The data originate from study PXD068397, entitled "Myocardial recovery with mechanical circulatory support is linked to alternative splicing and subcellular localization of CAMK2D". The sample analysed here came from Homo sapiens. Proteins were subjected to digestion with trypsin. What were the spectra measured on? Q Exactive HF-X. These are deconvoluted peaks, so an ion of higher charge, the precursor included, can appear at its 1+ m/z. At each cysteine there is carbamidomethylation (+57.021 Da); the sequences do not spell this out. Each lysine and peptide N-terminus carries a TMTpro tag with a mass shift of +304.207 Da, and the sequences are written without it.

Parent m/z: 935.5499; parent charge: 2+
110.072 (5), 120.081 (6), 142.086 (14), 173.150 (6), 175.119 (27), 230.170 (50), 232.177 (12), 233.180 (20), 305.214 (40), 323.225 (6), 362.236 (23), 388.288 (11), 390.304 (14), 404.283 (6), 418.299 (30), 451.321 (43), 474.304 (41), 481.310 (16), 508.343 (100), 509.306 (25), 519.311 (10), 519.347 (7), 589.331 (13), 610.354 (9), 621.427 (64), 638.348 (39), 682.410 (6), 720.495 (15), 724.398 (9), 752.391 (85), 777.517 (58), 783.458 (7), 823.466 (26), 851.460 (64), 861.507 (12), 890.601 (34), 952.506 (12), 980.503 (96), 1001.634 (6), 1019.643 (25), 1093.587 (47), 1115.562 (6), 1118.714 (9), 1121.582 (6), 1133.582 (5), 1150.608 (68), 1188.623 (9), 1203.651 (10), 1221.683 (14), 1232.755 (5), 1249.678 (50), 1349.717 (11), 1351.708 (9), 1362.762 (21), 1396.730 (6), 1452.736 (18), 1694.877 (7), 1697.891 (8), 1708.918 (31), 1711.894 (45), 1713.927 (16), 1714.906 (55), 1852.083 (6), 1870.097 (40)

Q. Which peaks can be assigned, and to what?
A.
451.32,y1 +K
508.34,y2 +G
621.43,y3 +I
720.50,y4 +V
777.52,y5 +G
890.60,y6 +L
1019.64,y7 +E
1118.71,y8 +V
1232.76,y9 +N
362.24,b1 +G
509.31,b2 +F
638.35,b3 +E
752.39,b4 +N
851.46,b5 +V
980.50,b6 +E
1093.59,b7 +L
1150.61,b8 +G
1249.68,b9 +V
1362.76,b10 +I
1001.63,y7-H2O
1133.58,b8-NH3
481.31,a2
610.35,a3
724.40,a4
823.47,a5
952.51,a6
1221.68,a9
1870.10,prec
120.08,immonium F
305.21,intact tag

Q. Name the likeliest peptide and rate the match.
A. GFENVELGVIGK, 0.99